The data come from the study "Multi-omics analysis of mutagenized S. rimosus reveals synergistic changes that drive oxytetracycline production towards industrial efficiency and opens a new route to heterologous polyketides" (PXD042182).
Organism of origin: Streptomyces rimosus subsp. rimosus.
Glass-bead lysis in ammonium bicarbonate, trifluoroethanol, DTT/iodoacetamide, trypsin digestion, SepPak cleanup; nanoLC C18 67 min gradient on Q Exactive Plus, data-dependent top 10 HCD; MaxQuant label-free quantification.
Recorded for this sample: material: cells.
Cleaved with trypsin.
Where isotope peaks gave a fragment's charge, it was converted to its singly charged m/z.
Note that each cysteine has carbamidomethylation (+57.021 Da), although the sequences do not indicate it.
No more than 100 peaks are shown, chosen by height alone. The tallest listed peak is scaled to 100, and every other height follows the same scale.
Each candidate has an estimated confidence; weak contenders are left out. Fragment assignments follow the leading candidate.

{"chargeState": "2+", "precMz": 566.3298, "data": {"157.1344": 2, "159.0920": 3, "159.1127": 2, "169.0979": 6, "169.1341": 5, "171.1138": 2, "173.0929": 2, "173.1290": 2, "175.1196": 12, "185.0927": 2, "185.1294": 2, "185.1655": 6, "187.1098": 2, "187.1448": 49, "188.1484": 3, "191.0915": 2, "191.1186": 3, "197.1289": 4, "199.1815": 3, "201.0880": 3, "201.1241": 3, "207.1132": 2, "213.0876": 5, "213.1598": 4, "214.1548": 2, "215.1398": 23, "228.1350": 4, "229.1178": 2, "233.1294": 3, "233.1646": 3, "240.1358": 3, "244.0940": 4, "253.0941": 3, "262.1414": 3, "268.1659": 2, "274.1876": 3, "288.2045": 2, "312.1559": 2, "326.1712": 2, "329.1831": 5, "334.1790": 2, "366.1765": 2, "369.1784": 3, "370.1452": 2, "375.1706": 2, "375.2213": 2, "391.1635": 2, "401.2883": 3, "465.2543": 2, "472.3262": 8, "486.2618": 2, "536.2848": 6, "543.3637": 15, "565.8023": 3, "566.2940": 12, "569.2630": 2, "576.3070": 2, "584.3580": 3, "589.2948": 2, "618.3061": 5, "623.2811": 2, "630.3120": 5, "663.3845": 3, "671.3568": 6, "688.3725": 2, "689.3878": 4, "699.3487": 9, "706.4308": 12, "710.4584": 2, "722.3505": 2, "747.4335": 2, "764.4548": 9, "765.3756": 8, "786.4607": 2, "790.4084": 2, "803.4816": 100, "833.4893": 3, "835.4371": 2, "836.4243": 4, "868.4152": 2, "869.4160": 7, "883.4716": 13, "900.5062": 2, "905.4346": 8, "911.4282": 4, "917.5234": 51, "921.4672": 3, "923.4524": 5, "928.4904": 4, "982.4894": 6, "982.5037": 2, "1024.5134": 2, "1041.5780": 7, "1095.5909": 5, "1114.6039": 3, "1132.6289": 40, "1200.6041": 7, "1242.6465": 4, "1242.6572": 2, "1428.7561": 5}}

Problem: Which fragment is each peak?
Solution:
175.1196	y1 +R
288.2045	y2 +L
401.2883	y3 +L
472.3262	y4 +A
543.3637	y5 +A
706.4308	y6 +Y
803.4816	y7 +P
917.5234	y8 +N
215.1398	b2 +TL
329.1831	b3 +N
589.2948	b5 +PY
786.4607	y7-NH3
197.1289	b2-H2O
312.1559	b3-NH3
187.1448	a2
157.1344	internal-AL-CO
185.1294	internal-AL
228.1350	internal-LN
375.1706	internal-NPY
188.1484	a2 iso1

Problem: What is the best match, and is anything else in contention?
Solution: TLNPYAALLR
Assignment confidence: high, 99%
Alternatives: none close

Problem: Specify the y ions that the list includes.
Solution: y1, y2, y3, y4, y5, y6, y7 and y8.

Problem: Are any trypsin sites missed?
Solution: There are none.

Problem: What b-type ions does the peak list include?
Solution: b2, b3 and b5.